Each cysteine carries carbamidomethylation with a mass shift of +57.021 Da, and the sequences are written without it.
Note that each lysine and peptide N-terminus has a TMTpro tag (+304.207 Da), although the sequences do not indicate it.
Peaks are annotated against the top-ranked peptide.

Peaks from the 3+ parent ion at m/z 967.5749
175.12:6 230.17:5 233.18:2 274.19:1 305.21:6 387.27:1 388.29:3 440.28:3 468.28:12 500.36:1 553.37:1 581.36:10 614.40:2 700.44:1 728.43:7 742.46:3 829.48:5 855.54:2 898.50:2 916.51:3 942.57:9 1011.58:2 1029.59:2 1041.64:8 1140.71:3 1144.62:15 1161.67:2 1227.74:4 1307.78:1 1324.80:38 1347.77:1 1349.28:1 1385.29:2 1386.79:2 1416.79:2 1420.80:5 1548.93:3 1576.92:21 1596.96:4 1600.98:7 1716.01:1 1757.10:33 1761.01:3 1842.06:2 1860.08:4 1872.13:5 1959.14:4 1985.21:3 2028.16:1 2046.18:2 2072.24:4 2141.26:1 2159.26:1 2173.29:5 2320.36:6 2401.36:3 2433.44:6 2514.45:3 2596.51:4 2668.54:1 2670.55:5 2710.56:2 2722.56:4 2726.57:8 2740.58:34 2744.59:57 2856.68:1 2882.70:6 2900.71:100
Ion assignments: 175.12 y1 +R; 274.19 y2 +V; 387.27 y3 +I; 500.36 y4 +L; 614.40 y5 +N; 742.46 y6 +Q; 855.54 y7 +L; 942.57 y8 +S; 1041.64 y9 +V; 1140.71 y10 +V; 1227.74 y11 +S; 1324.80 y12 +P; 1757.10 y13 +K; 1872.13 y14 +D; 1985.21 y15 +L; 2072.24 y16 +S; 2173.29 y17 +T; 2320.36 y18 +F; 2433.44 y19 +I; 468.28 b1 +Y; 581.36 b2 +I; 728.43 b3 +F; 829.48 b4 +T; 916.51 b5 +S; 1029.59 b6 +L; 1144.62 b7 +D; 1576.92 b8 +K; 1761.01 b10 +PS; 1860.08 b11 +V; 1959.14 b12 +V; 2046.18 b13 +S; 2159.26 b14 +L; 2401.36 b16 +QN; 2514.45 b17 +L; 1307.78 y12-NH3; 898.50 b5-H2O; 1011.58 b6-H2O; 1842.06 b11-H2O; 2028.16 b13-H2O; 2141.26 b14-H2O; 440.28 a1; 553.37 a2; 700.44 a3; 1548.93 a8; 2900.71 parent; 305.21 cleaved tag
Leading candidate: YIFTSLDKPSVVSLQNLIVR [99%]
Theoretical neutral mass: 2899.7032 Da | Precursor error: -0.1 ppm | Measured neutral mass: 2899.703 Da | Order not fixed by the main ion series: none

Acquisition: Sample from Rattus norvegicus. Recorded for this sample: material: hippocampus; time: young adult (8 weeks old at start); tmt mix: ethanol gavage and water gavage rats; fraction: 2. The protease here was trypsin. Analysis was carried out on Q Exactive HF.